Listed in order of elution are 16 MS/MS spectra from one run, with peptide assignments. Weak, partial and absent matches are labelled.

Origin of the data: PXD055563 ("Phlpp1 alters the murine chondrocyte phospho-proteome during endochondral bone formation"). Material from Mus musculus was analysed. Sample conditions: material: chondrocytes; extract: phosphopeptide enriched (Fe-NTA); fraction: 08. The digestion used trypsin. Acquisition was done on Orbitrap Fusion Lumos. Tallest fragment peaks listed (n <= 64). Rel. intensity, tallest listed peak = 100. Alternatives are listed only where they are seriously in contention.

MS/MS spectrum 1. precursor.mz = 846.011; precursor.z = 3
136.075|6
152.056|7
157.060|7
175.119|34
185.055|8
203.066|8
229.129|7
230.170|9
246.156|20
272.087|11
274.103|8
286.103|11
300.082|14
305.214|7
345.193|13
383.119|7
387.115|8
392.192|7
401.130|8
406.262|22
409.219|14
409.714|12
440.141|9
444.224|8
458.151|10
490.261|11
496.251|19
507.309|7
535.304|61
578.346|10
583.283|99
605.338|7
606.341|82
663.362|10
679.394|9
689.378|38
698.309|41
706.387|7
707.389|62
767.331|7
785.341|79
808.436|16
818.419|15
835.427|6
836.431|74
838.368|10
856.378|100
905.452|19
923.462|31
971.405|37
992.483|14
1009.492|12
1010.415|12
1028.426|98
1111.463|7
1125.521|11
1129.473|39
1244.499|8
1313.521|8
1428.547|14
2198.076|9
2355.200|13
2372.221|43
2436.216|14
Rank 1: [TMTpro]-TEATESSDS[Phospho]DTGDASDSSYAR
Estimated confidence: 0.98
Molecular formula: C90[13C]7H152N25[15N]2O50P | Matched intensity: 82% | Bonds covered: 19 of 20
Assigned peaks: {"Imm-Y": 136.075, "y1": 175.119, "SD-H2O internal": 185.055, "SD internal": 203.066, "y2-NH3": 229.129, "y2": 246.156, "DTG internal": 274.103, "intact tag": 305.214, "y3-NH3": 392.192, "b1": 406.262, "y3": 409.219, "y4": 496.251, "a2": 507.309, "b2": 535.304, "a3": 578.346, "y5": 583.283, "b3": 606.341, "a4": 679.394, "b4-H2O": 689.378, "y6": 698.309, "b4": 707.389, "y7-H2O": 767.331, "y7": 785.341, "a5": 808.436, "b5-H2O": 818.419, "b5": 836.431, "y8-H2O": 838.368, "y8": 856.378, "b6-H2O": 905.452, "b6": 923.462, "y9": 971.405, "b7-H2O": 992.483, "y10-H2O": 1010.415, "y10": 1028.426, "y11-H2O": 1111.463, "b8": 1125.521, "y11": 1129.473, "y12": 1244.499, "y13-H3PO4": 1313.521, "y14-H3PO4": 1428.547}

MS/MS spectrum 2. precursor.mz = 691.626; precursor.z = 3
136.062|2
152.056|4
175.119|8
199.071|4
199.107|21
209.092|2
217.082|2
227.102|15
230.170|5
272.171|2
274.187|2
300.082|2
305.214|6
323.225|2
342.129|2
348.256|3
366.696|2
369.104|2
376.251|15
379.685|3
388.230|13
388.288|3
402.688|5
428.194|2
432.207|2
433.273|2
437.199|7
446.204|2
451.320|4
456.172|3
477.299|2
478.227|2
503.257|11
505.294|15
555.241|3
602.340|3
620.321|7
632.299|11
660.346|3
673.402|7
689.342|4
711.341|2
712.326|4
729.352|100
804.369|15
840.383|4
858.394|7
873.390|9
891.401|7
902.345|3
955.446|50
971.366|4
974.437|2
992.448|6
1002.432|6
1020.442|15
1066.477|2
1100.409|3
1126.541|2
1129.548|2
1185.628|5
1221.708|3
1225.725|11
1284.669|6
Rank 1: [TMTpro]-AEDS[Phospho]DSEPEPEDNVR
Estimated confidence: 0.99
Molecular formula: C74[13C]7H127N20[15N]2O39P | Matched intensity: 76% | Bonds covered: 12 of 14
Assigned peaks: {"y1": 175.119, "SE-H2O internal": 199.071, "EP-CO internal": 199.107, "EP-H2O internal": 209.092, "SE internal": 217.082, "EP internal": 227.102, "y2": 274.187, "intact tag": 305.214, "PED internal": 342.129, "a1": 348.256, "b1": 376.251, "y3": 388.230, "PEDN internal": 456.172, "a2": 477.299, "y8^2+": 478.227, "y4": 503.257, "b2": 505.294, "PEDNV internal": 555.241, "b3": 620.321, "y5": 632.299, "b4-H3PO4": 689.342, "y6-H2O": 711.341, "y6-NH3": 712.326, "y6": 729.352, "b5-H3PO4": 804.369, "y7-H2O": 840.383, "y7": 858.394, "b6-H3PO4": 891.401, "b5": 902.345, "y8": 955.446, "b6-H2O": 971.366, "b7-H3PO4": 1020.442, "y9-H2O": 1066.477, "b7-H2O": 1100.409}

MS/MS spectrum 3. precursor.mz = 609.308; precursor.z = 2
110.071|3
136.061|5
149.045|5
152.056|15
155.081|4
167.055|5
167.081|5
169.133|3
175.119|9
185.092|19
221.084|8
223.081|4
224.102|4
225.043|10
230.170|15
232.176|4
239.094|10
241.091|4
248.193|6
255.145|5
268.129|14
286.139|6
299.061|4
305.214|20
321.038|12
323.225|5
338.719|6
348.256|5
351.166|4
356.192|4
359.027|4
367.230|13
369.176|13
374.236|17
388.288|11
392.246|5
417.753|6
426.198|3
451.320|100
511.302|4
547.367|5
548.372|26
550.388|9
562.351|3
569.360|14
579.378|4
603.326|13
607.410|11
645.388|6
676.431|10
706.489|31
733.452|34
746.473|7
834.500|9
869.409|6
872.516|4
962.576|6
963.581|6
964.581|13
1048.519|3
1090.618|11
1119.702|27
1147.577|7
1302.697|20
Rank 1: [Acetyl]-AATTGS[Phospho]GVK[TMTpro]
Estimated confidence: 0.99
Molecular formula: C42[13C]7H86N11[15N]2O20P | Matched intensity: 41% | Bonds covered: 5 of 8
Assigned peaks: {"b2-H2O": 167.081, "b2": 185.092, "b3-H2O": 268.129, "b3": 286.139, "intact tag": 305.214, "y4-H3PO4^2+": 338.719, "y5-H3PO4^2+": 367.230, "b4-H2O": 369.176, "y6-H3PO4^2+": 417.753, "b5-H2O": 426.198, "y1": 451.320, "y2": 550.388, "y3": 607.410, "y4-H3PO4": 676.431, "y5-H3PO4": 733.452, "y6-H3PO4": 834.500}

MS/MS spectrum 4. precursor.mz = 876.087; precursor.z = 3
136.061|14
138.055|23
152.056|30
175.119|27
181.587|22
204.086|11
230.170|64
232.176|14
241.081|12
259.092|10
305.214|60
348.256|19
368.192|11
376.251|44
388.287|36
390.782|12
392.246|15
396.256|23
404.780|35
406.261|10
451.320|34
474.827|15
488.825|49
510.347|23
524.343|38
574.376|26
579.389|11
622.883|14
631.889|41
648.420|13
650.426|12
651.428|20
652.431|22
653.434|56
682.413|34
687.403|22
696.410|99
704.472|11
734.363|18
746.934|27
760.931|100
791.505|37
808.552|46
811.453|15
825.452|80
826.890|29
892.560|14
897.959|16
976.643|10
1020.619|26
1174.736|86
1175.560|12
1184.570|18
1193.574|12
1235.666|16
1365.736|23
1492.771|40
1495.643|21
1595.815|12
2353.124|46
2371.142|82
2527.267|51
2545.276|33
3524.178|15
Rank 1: [TMTpro]-SAS[Phospho]SDTSEELNSQDSPK[TMTpro]R
Estimated confidence: 0.55
Next best: [TMTpro]-SASS[Phospho]DTSEELNSQDSPK[TMTpro]R - 0.30
Assigned peaks (first sequence): {"y1": 175.119, "intact tag": 305.214, "b1": 392.246, "y4^2+": 396.256, "y3": 704.472, "b5-H3PO4": 734.363, "y4": 791.505, "y13^2+": 897.959, "y8": 1235.666}

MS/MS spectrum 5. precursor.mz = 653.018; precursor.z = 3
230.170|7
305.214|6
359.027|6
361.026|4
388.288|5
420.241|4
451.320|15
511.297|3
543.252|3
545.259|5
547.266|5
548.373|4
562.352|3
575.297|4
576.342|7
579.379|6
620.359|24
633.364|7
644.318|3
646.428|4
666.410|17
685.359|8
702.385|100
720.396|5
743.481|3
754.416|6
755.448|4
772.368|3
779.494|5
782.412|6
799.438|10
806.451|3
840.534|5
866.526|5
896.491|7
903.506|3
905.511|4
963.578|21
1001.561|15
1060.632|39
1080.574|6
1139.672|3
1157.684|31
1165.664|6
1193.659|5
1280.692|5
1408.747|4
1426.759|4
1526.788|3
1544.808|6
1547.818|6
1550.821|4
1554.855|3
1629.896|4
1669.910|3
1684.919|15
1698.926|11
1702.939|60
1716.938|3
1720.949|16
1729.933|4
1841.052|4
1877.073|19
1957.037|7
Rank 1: [TMTpro]-DRGS[Phospho]PPPSLSQK[TMTpro]
Estimated confidence: 0.99
Molecular formula: C69[13C]14H140N19[15N]4O28P | Matched intensity: 54% | Bonds covered: 11 of 11
Assigned peaks: {"intact tag": 305.214, "b1": 420.241, "y1": 451.320, "y2-NH3": 562.352, "b2": 576.342, "y2": 579.379, "precursor-H3PO4^3+": 620.359, "b3": 633.364, "y3": 666.410, "b4-H3PO4": 702.385, "y4": 779.494, "b5-H3PO4": 799.438, "y5": 866.526, "b6-H3PO4": 896.491, "y6": 963.578, "y7": 1060.632, "b8-H3PO4": 1080.574, "y8-H2O": 1139.672, "y8": 1157.684, "b9-H3PO4": 1193.659, "b10-H3PO4": 1280.692, "b11-H3PO4": 1408.747, "precursor": 1957.037}

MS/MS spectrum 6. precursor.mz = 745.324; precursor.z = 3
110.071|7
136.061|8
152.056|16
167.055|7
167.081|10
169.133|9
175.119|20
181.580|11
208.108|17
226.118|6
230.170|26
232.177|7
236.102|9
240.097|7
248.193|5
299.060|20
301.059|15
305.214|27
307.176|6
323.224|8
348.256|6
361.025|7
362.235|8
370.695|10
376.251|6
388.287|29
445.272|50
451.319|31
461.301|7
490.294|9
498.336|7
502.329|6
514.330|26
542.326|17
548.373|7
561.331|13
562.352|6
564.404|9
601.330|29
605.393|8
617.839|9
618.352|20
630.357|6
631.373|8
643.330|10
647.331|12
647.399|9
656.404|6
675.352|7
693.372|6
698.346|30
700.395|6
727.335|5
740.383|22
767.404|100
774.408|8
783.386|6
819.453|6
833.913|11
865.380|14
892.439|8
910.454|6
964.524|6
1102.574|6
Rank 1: [TMTpro]-GGAAGSS[Phospho]PEQTS[Phospho]PPGGAWR
Estimated confidence: 0.65
Next best: [TMTpro]-GGAAGS[Phospho]SPEQTS[Phospho]PPGGAWR - 0.15; [TMTpro]-GGAAGSS[Phospho]PEQT[Phospho]SPPGGAWR - 0.10
Assigned peaks (first sequence): {"y1": 175.119, "y3-NH3^2+": 208.108, "intact tag": 305.214, "b1": 362.235, "y7^2+": 370.695, "b3": 490.294, "b4": 561.331, "b5": 618.352, "y6": 643.330, "y7": 740.383, "b7-H3PO4": 774.408, "y9-H3PO4": 910.454}

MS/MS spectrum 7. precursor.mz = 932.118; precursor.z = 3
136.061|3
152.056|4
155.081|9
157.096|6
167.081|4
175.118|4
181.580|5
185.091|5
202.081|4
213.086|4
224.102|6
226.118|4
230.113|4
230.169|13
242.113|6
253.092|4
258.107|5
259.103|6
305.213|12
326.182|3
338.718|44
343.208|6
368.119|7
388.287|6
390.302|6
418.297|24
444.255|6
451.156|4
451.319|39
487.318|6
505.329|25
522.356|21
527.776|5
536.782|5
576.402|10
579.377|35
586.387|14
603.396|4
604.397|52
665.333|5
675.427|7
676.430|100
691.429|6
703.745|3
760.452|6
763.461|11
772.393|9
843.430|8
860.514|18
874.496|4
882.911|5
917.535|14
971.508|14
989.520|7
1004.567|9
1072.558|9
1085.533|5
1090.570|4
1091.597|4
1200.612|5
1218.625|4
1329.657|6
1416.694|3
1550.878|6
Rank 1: [TMTpro]-LSVSS[Phospho]NDTQESGNSSGPSPGAK[TMTpro]
Estimated confidence: 0.90
Molecular formula: C99[13C]14H187N28[15N]4O47P | Matched intensity: 76% | Bonds covered: 13 of 21
Assigned peaks: {"GP internal": 155.081, "PS-CO internal": 157.096, "PS-H2O internal": 167.081, "PS internal": 185.091, "NS internal": 202.081, "SGP-H2O internal": 224.102, "PGA internal": 226.118, "TQ internal": 230.113, "SGP internal": 242.113, "QE internal": 258.107, "SGN internal": 259.103, "intact tag": 305.213, "y4^2+": 338.718, "a1": 390.302, "b1": 418.297, "y1": 451.319, "b2-H2O": 487.318, "b2": 505.329, "y2": 522.356, "a3": 576.402, "y3": 579.377, "b3-H2O": 586.387, "b3": 604.397, "y4": 676.430, "b4": 691.429, "b5-H3PO4": 760.452, "y5": 763.461, "y6": 860.514, "b6-H3PO4": 874.496, "y7": 917.535, "b7-H3PO4": 989.520, "y8": 1004.567, "b8-H3PO4": 1090.570, "y9": 1091.597, "b9-H3PO4": 1218.625}

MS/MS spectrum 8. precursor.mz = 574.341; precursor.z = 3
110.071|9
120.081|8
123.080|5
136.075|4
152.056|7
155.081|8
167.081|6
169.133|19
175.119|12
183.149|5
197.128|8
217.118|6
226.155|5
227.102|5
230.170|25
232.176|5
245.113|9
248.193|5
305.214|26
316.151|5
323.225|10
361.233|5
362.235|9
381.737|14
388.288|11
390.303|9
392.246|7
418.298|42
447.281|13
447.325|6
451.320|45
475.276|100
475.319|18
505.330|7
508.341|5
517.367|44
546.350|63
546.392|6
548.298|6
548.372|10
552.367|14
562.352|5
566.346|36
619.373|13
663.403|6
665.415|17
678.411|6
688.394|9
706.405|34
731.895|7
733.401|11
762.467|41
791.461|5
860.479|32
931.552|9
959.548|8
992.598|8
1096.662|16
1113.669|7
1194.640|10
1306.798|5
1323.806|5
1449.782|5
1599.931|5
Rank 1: [TMTpro]-LSGGSPGVPVDK[TMTpro]
Estimated confidence: 0.99
Molecular formula: C64[13C]14H131N15[15N]4O23 | Matched intensity: 38% | Bonds covered: 10 of 11
Assigned peaks: {"intact tag": 305.214, "y4^2+": 381.737, "a1": 390.303, "b1": 418.298, "y1": 451.320, "b2": 505.330, "b3": 562.352, "y2": 566.346, "b4": 619.373, "y3": 665.415, "a5": 678.411, "b5-H2O": 688.394, "b5": 706.405, "y4": 762.467, "b7": 860.479, "a8": 931.552, "b8": 959.548}

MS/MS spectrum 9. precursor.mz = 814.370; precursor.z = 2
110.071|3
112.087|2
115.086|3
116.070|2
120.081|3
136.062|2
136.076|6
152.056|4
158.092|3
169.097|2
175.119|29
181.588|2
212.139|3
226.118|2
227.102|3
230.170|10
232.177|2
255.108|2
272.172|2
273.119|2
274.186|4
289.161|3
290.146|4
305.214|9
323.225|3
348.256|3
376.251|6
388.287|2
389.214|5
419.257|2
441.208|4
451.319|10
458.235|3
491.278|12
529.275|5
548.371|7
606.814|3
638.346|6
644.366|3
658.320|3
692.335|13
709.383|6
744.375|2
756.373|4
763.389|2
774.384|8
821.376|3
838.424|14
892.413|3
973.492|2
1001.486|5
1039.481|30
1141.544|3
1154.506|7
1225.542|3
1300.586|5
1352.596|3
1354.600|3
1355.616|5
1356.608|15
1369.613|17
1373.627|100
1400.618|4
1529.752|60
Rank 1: [TMTpro]-ADFAEYAS[Phospho]VDR
Estimated confidence: 0.99
Molecular formula: C62[13C]7H104N15[15N]2O26P | Matched intensity: 37% | Bonds covered: 9 of 10
Assigned peaks: {"Imm-R-NH3": 112.087, "Imm-F": 120.081, "Imm-Y": 136.076, "y1-NH3": 158.092, "y1": 175.119, "y2-NH3": 273.119, "y2": 290.146, "intact tag": 305.214, "a1": 348.256, "b1": 376.251, "y3": 389.214, "y4-H3PO4": 458.235, "b2": 491.278, "y5-H3PO4": 529.275, "b3": 638.346, "y6-H3PO4": 692.335, "b4": 709.383, "y7-H3PO4": 821.376, "b5": 838.424, "y8-H3PO4": 892.413, "a6": 973.492, "b6": 1001.486, "y9-H3PO4": 1039.481, "b8-H3PO4": 1141.544, "y10-H3PO4": 1154.506}

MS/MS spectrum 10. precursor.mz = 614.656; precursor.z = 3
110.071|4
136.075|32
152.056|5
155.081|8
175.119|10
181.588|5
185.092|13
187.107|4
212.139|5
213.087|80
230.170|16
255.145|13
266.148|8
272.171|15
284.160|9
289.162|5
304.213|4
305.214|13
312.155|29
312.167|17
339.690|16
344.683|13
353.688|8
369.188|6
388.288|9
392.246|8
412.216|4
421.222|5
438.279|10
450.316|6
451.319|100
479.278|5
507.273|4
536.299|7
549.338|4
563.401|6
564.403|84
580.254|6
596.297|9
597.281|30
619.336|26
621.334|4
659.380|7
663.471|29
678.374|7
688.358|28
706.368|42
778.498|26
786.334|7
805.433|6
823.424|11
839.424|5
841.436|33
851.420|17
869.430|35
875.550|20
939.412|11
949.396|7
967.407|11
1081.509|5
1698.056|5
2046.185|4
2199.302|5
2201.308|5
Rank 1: [TMTpro]-SSGT[Phospho]SYPDVLK[TMTpro]
Estimated confidence: 0.90
Next best: [TMTpro]-SSGTS[Phospho]YPDVLK[TMTpro] - 0.10
Molecular formula: C66[13C]14H131N14[15N]4O28P | Matched intensity: 61% | Bonds covered: 8 of 10
Assigned peaks (first sequence): {"Imm-Y": 136.075, "PD-CO internal": 185.092, "PD internal": 213.087, "intact tag": 305.214, "PDV internal": 312.155, "b1": 392.246, "y5^2+": 438.279, "y1": 451.319, "b2": 479.278, "b3": 536.299, "y2": 564.403, "b4-H3PO4": 619.336, "y3": 663.471, "b5-H3PO4": 706.368, "y4": 778.498, "b5-H2O": 786.334, "b6-H3PO4": 869.430, "y5": 875.550, "a6": 939.412, "b6-H2O": 949.396, "b6": 967.407, "b8-H3PO4": 1081.509}

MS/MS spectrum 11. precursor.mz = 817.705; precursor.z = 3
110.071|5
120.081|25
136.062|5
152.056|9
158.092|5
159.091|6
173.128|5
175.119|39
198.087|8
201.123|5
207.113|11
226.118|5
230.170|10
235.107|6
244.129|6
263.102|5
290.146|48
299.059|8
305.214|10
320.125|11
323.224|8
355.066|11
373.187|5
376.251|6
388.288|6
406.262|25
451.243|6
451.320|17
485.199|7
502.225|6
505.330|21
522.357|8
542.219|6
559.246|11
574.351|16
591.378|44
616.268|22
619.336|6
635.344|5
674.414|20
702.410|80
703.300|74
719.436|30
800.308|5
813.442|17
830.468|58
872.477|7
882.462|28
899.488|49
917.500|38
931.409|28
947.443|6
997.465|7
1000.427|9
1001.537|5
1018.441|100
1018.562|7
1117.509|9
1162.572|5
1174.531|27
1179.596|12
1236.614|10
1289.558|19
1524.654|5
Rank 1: [TMTpro]-TVS[Phospho]QQSFDGVSLDSGGPDDR
Estimated confidence: 0.99
Molecular formula: C92[13C]7H157N26[15N]2O42P | Matched intensity: 68% | Bonds covered: 13 of 19
Assigned peaks: {"Imm-F": 120.081, "y1-NH3": 158.092, "SL-CO internal": 173.128, "y1": 175.119, "SL internal": 201.123, "SF-CO internal": 207.113, "GVS-H2O internal": 226.118, "SF internal": 235.107, "GVS internal": 244.129, "FD internal": 263.102, "y2": 290.146, "intact tag": 305.214, "FDG internal": 320.125, "b1": 406.262, "y4-NH3": 485.199, "y4": 502.225, "b2": 505.330, "y5-NH3": 542.219, "y5": 559.246, "b3-H3PO4": 574.351, "y6": 616.268, "b4-H3PO4": 702.410, "y7": 703.300, "b5-H3PO4": 830.468, "b6-H3PO4": 917.500, "y9": 931.409, "b6-H2O": 997.465, "y10-H2O": 1000.427, "y10": 1018.441, "y11": 1117.509, "y12": 1174.531, "b8-H3PO4": 1179.596, "b9-H3PO4": 1236.614, "y13": 1289.558}

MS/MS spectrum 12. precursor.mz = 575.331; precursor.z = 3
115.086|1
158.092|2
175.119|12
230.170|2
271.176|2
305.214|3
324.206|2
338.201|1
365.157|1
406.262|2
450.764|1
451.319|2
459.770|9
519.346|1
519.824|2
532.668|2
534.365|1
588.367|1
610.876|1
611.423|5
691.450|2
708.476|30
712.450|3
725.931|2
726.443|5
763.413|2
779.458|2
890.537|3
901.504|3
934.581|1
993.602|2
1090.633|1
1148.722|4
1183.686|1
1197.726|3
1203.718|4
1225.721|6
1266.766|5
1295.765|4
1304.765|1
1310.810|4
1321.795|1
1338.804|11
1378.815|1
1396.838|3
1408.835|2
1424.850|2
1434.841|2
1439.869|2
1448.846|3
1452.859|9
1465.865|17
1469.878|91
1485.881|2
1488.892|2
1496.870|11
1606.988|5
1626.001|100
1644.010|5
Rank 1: [TMTpro]-TLS[Phospho]SSRPPLLLR
Estimated confidence: 0.95
Molecular formula: C67[13C]7H132N19[15N]2O23P | Matched intensity: 24% | Bonds covered: 6 of 11
Assigned peaks: {"y1-NH3": 158.092, "y1": 175.119, "y2-NH3": 271.176, "intact tag": 305.214, "b1": 406.262, "b6-H3PO4^2+": 459.770, "b2": 519.346, "y9^2+": 519.824, "PPLLL internal": 534.365, "b3-H3PO4": 588.367, "y11-H3PO4^2+": 610.876, "y5": 611.423, "y6-NH3": 691.450, "y6": 708.476, "b11-H3PO4^2+": 726.443, "y8-NH3": 934.581, "b9-H3PO4": 1225.721, "b10-H3PO4": 1338.804}

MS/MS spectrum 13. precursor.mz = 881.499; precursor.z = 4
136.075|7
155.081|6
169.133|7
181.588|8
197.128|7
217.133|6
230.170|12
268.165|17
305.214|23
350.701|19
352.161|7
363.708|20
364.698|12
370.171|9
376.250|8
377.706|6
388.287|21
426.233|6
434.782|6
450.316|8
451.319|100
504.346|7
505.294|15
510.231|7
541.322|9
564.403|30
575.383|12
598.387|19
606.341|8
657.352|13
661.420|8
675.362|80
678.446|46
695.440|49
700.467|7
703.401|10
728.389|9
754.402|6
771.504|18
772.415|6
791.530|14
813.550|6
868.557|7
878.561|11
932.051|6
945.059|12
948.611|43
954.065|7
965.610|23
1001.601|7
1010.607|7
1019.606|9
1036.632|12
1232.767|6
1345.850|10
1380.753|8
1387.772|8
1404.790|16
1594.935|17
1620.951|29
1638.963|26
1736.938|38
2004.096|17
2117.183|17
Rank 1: [TMTpro]-AETS[Phospho]PPPVAAK[TMTpro]PVALPGSQGTSLNLK[TMTpro]
Estimated confidence: 0.99
Molecular formula: C136[13C]21H264N33[15N]6O48P | Matched intensity: 46% | Bonds covered: 10 of 25
Assigned peaks: {"PVA internal": 268.165, "intact tag": 305.214, "PGSQ internal": 370.171, "b1": 376.250, "y1": 451.319, "b2": 505.294, "y2": 564.403, "AAK[TMTpro] internal": 575.383, "b3": 606.341, "y3-NH3": 661.420, "b4-H3PO4": 675.362, "y3": 678.446, "AK[TMTpro]PV internal": 700.467, "y11^2+": 703.401, "PVAAK[TMTpro] internal": 771.504, "b5-H3PO4": 772.415, "y4": 791.530, "PPVAAK[TMTpro] internal": 868.557, "y5": 878.561, "b14-H3PO4^2+": 954.065, "b15-H3PO4^2+": 1010.607, "y7-NH3": 1019.606, "y7": 1036.632, "y11-H2O": 1387.772}

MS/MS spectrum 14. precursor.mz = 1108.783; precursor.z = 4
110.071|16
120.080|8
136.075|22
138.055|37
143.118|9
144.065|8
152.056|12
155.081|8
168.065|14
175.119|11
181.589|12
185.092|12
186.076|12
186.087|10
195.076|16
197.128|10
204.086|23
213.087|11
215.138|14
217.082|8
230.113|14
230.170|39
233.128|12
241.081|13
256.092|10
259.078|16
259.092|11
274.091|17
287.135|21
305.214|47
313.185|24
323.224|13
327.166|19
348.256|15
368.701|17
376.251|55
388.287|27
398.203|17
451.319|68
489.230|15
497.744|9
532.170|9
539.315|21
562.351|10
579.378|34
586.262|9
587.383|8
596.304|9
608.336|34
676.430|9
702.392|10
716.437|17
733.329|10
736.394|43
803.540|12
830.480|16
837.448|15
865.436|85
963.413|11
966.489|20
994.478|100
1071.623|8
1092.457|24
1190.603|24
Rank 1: [TMTpro]-AYS[Phospho]QEEITQGLEM[Oxidation]GDTLYAPYSTHFQLQNHQK[TMTpro]
Estimated confidence: 0.90
Molecular formula: C180[13C]14H294N45[15N]4O65PS | Matched intensity: 58% | Bonds covered: 9 of 31
Assigned peaks: {"Imm-H": 110.071, "Imm-F": 120.080, "Imm-Y": 136.075, "QG internal": 186.087, "IT-H2O internal": 197.128, "IT internal": 215.138, "DT internal": 217.082, "TQ internal": 230.113, "EE-H2O internal": 241.081, "EE internal": 259.092, "TQG internal": 287.135, "intact tag": 305.214, "a1": 348.256, "b1": 376.251, "y1": 451.319, "b2": 539.315, "y2-NH3": 562.351, "y2": 579.378, "PYSTH internal": 586.262, "b3-H3PO4": 608.336, "y3": 716.437, "PYSTHF internal": 733.329, "b4-H3PO4": 736.394, "y4": 830.480, "b5-H3PO4": 865.436, "b5": 963.413, "b6-H3PO4": 994.478, "y6": 1071.623, "b6": 1092.457}

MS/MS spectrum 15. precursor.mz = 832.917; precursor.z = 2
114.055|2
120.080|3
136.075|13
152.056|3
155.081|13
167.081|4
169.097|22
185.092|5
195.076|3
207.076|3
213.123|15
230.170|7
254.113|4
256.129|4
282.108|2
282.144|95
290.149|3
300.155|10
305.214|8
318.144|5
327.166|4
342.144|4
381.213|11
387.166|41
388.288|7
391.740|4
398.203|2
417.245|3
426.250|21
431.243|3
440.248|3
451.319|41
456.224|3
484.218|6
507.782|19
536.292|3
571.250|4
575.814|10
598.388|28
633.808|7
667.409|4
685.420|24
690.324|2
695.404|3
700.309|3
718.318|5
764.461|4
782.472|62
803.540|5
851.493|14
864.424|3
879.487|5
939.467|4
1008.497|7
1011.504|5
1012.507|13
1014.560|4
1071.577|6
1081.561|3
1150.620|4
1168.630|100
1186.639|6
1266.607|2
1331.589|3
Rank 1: [Acetyl]-AVSVPGYS[Phospho]PSFK[TMTpro]
Estimated confidence: 0.99
Molecular formula: C68[13C]7H115N14[15N]2O24P | Matched intensity: 68% | Bonds covered: 8 of 11
Assigned peaks: {"b1": 114.055, "Imm-F": 120.080, "Imm-Y": 136.075, "PG internal": 155.081, "PS-H2O internal": 167.081, "PS internal": 185.092, "b2": 213.123, "b3-H2O": 282.144, "b3": 300.155, "intact tag": 305.214, "PGY internal": 318.144, "b4-H2O": 381.213, "y1": 451.319, "y6-H3PO4^2+": 507.782, "y7-H3PO4^2+": 536.292, "y2": 598.388, "y8^2+": 633.808, "y3-H2O": 667.409, "y3": 685.420, "y4-H2O": 764.461, "y4": 782.472, "y5-H3PO4": 851.493, "y6-H3PO4": 1014.560, "y7-H3PO4": 1071.577, "y8-H3PO4": 1168.630, "y8": 1266.607}

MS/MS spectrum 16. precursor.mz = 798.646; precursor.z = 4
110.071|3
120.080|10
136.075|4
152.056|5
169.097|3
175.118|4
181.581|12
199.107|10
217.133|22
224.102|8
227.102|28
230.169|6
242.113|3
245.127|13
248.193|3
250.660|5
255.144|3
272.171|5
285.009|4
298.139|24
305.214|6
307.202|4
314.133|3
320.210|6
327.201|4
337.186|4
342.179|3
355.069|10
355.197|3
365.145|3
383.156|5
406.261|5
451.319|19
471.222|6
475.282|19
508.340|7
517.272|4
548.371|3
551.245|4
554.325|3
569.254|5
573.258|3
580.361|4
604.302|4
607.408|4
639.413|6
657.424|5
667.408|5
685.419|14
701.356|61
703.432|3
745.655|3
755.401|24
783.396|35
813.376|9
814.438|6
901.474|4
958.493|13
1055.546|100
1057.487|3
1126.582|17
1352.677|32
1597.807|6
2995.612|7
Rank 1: [TMTpro]-TS[Phospho]PIPESSPAPFPFPEAPGSLPSSSAPR
Estimated confidence: 0.99
Molecular formula: C135[13C]7H217N32[15N]2O47P | Matched intensity: 75% | Bonds covered: 14 of 27
Assigned peaks: {"Imm-F": 120.080, "PA internal": 169.097, "y1": 175.118, "PE-CO internal": 199.107, "PF-CO internal": 217.133, "PGS-H2O internal": 224.102, "PE internal": 227.102, "PGS internal": 242.113, "PF internal": 245.127, "y2-NH3": 255.144, "y2": 272.171, "PEA internal": 298.139, "intact tag": 305.214, "PES internal": 314.133, "y7-H2O^2+": 342.179, "PGSL internal": 355.197, "b1": 406.261, "PFPE internal": 471.222, "b2-H3PO4": 475.282, "y5": 517.272, "PESSPA internal": 569.254, "b2": 573.258, "y6": 604.302, "b4-H3PO4": 685.419, "y7": 701.356, "a4": 755.401, "b4": 783.396, "y8": 814.438, "y9": 901.474, "y10": 958.493, "y11": 1055.546, "y12": 1126.582, "y14": 1352.677}